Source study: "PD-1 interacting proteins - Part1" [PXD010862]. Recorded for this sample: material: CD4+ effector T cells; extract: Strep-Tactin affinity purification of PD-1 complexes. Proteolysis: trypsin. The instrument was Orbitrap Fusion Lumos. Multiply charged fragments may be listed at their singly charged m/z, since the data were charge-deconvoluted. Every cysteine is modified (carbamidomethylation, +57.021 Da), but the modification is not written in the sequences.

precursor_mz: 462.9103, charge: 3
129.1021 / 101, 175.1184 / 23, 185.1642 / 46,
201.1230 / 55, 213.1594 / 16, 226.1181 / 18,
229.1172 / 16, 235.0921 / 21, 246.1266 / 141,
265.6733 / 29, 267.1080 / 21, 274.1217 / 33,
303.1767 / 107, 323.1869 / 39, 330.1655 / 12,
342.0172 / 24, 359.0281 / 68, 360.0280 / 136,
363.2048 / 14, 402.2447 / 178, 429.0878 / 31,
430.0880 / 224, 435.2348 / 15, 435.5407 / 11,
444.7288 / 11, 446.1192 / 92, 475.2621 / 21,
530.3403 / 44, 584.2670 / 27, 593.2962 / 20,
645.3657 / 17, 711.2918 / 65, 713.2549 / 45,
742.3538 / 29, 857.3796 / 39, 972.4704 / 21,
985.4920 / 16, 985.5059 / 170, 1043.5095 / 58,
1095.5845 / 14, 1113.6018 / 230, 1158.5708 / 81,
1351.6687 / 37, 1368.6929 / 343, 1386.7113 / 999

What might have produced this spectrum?
CIKPNEDKVAGR
Assignment confidence: 0.99

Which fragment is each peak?
y1 175.1184; a2 246.1266; y5^2 265.6733; b2 274.1217; y3 303.1767; y6^2 323.1869; y4 402.2447; y8^2 444.7288; y5 530.3403; int. PNEDK 584.2670; y6 645.3657; b6 742.3538; b7 857.3796; y9 985.5059; y10-18 1095.5845; y10 1113.6018; precursor 1386.7113

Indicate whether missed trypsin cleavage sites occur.
Missed after K8; count 1.

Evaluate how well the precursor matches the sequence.
Theoretical m/z 462.9101; mass error +0.4 ppm.